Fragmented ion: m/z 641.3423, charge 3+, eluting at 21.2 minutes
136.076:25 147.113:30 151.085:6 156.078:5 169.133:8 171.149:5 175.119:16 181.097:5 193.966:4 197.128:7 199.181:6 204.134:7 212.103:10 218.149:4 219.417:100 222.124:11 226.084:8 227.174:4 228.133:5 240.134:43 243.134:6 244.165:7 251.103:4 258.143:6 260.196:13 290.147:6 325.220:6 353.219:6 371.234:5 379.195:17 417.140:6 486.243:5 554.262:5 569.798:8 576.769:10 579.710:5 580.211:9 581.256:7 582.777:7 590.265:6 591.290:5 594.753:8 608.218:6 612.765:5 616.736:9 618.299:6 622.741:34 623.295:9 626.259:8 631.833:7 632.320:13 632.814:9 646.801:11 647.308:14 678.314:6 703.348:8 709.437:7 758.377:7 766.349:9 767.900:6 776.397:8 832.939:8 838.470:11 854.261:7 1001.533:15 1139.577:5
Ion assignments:
147.113 y1
260.196 y2
709.437 y6
838.470 y7
1001.533 y8
569.798 y9(2+)
776.397 y13(2+)
832.939 y14(2+)
258.143 b2
371.234 b3
767.900 y13-NH3(2+)
240.134 b2-H2O
353.219 b3-H2O
136.076 Imm-Y
ID: EKIENGLHYEAHQLIK
Confidence in the match: secure, 99%
Precursor error: -0.4 ppm
Intensity explained: 27%
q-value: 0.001
Protein: Uncharacterized protein (PF3D7_1438600, Q8IL82)
Residues: 14-29
Species: Plasmodium falciparum
Precursor neutral mass: 1921.005 Da

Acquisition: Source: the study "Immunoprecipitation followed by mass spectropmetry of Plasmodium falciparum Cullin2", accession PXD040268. Species of origin: Plasmodium falciparum 3D7. Conditions of this sample: material: asexual blood-stage parasites (saponin-isolated); genotype: PfCullin-2-cDDHA knock-in (HA-tagged); treatment: bait PfCullin-2-HA; extract: anti-HA immunoprecipitate. Proteolysis: trypsin. Setup: Q Exactive HF, HCD.